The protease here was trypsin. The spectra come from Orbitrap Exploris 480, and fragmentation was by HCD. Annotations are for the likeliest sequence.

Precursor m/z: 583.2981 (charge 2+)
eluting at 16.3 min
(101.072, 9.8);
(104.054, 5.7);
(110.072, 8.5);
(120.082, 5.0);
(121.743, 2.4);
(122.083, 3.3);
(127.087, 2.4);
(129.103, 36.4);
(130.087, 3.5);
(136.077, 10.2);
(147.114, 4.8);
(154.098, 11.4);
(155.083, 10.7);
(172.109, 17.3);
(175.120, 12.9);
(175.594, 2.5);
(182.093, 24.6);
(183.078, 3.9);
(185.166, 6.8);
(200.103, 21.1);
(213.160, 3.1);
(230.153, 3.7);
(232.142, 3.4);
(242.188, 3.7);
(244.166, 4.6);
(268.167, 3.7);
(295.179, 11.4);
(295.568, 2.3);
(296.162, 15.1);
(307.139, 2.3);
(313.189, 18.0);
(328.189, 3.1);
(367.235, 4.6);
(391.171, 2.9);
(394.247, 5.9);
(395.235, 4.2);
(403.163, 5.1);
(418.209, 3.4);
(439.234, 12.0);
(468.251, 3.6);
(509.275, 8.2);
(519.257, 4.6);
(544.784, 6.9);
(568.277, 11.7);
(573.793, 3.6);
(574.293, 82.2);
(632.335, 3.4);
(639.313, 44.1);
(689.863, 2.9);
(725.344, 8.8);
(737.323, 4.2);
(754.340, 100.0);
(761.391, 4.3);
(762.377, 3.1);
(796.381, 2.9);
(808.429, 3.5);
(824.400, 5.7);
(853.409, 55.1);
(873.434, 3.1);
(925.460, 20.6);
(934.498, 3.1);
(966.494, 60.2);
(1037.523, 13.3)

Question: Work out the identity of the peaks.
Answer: 101.072 -> a1, 136.077 -> imm(Y), 172.109 -> a2, 175.120 -> y1, 182.093 -> b2-H2O, 183.078 -> b2-NH3, 185.166 -> LV-CO internal, 200.103 -> b2, 213.160 -> LV internal, 295.179 -> b3-H2O, 296.162 -> b3-NH3, 313.189 -> b3, 328.189 -> LVD internal, 394.247 -> b4-H2O, 395.235 -> b4-NH3, 439.234 -> y3, 509.275 -> b5-H2O, 568.277 -> y4, 574.293 -> precursor-H2O(2+), 639.313 -> y5, 754.340 -> y6, 853.409 -> y7, 966.494 -> y8, 1037.523 -> y9

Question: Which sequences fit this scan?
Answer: QALVDAETYR [99%]

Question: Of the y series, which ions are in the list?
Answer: y1, y3, y4, y5, y6, y7, y8 and y9.

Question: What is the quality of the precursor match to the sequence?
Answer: The m/z should be 583.2960 in theory, so the error is +3.6 ppm.

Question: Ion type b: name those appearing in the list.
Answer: b2 and b3.

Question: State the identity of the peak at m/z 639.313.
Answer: That's y5 at m/z 639.313, in other words the last 5 residues (AETYR), charge 1+.